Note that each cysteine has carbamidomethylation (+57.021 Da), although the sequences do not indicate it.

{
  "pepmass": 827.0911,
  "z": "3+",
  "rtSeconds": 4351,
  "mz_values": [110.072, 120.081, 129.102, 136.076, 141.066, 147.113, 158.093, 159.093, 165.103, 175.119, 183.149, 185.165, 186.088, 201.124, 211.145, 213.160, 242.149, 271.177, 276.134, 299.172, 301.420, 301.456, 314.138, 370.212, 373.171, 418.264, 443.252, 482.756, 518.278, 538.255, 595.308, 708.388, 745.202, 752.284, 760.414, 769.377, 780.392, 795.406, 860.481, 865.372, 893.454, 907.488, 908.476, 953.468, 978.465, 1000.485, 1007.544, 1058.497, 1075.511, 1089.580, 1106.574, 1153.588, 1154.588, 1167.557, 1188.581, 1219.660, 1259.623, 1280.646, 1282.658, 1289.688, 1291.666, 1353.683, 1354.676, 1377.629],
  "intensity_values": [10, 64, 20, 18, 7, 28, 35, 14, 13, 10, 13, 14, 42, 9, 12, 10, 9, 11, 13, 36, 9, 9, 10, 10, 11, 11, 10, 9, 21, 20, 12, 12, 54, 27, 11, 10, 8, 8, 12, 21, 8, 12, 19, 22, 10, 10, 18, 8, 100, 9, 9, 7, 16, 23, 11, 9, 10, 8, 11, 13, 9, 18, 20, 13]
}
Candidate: NAPDTPALLQQAALPLLTNDDCK (confidence 90%)
Monoisotopic mass: 2478.2424 Da
Error: +3.6 ppm
Matched intensity: 34%
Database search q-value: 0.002
Measured neutral mass: 2478.251 Da
Termini: one end was not made by the enzyme
Assigned peaks:
1075.51  y9
186.09  b2
158.09  a2
147.11  y1
752.28  y6
865.37  y7
129.10  y1-H2O
538.26  y9^2+
595.31  int. PDTPAL
1188.58  y10
978.47  y8
1259.62  y11
1291.67  b13
780.39  b8
1058.50  y9-NH3

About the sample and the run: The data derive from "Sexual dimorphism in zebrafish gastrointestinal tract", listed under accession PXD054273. This one is from Danio rerio. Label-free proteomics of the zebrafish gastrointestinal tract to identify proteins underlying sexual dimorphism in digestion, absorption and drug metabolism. The digest was prepared with trypsin. MS instrument: Q Exactive HF | fragmentation: HCD.